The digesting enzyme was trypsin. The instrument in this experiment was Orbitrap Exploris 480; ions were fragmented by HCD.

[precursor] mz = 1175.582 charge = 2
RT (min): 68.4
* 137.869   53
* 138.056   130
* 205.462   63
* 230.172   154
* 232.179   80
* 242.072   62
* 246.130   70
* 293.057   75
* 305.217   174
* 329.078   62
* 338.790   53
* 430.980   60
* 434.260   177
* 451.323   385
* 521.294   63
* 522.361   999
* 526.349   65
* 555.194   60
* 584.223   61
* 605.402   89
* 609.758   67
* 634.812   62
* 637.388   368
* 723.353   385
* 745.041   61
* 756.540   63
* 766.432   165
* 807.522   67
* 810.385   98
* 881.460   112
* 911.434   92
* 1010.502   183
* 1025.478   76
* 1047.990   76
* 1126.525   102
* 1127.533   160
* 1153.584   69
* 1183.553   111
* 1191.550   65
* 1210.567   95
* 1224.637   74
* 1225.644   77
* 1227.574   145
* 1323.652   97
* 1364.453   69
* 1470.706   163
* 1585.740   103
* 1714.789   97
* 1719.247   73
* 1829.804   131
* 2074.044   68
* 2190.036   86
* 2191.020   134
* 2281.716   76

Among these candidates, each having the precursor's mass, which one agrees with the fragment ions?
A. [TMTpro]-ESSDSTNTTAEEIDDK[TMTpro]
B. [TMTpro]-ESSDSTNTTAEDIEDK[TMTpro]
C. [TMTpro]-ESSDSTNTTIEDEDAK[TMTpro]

Option C. Tally of matched b and y ions: 10 for A, 10 for B and 15 for C.

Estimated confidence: 0.99
Identified fragments:
* 451.323 = y1
* 522.361 = y2
* 637.388 = y3
* 766.432 = y4
* 881.460 = y5
* 1010.502 = y6
* 1224.637 = y8
* 434.260 = b1
* 521.294 = b2
* 723.353 = b4
* 810.385 = b5
* 911.434 = b6
* 1025.478 = b7
* 1126.525 = b8
* 1227.574 = b9
* 305.217 = intact tag
* 1225.644 = y8 M+1